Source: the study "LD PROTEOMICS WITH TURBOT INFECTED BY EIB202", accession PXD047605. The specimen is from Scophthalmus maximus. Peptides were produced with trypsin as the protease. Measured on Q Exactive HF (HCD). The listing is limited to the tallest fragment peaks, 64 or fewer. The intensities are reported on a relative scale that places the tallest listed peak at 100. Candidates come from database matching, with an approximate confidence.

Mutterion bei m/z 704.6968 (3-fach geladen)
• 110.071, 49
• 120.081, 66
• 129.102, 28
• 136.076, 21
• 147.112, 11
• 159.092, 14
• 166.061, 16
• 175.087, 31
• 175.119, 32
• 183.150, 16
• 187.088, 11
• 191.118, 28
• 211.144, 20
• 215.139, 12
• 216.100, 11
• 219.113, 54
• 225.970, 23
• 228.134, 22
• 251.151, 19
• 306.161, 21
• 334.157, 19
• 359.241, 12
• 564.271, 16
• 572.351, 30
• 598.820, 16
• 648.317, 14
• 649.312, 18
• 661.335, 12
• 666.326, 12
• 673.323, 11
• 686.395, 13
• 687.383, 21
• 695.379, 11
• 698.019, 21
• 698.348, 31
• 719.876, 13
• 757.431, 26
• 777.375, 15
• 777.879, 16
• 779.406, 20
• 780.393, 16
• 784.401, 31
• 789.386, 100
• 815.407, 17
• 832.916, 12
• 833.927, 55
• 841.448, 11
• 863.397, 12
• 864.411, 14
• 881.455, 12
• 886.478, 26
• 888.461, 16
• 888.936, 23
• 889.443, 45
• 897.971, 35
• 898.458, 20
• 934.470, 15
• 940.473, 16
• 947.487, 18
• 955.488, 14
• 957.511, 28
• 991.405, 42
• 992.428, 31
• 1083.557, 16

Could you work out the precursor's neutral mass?
Applying (m/z − 1.00728) × 3 yields 2111.069 Da.

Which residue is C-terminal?
Arginine [R].

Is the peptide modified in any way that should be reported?
No modification to report.

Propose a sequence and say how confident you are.
FAVQVESVLNHVPQPEYR (prob. 90%)

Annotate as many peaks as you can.
789.386 y6 | 120.081 imm F | 833.927 y14++ | 219.113 b2 | 110.071 imm H | 889.443 y15-NH3++ | 897.971 y15++ | 175.119 y1 | 784.401 y13++ | 191.118 a2 | 136.076 imm Y | 947.487 y16++ | 564.271 y4 | 888.461 y7 | 719.876 y12++

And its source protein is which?
Phosphorylase b kinase regulatory subunit (F2P81_004333, A0A6A4T5Y1), residues 1105 to 1122; it is shared, with other genes numbering 2.

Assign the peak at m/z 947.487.
Assignment for m/z 947.487: y16++, i.e. the last 16 residues (VQVESVLNHVPQPEYR), charge 2+.

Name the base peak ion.
mz=789.386; ion=y6; description=the last 6 residues (PQPEYR), charge 1+

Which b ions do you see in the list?
b2.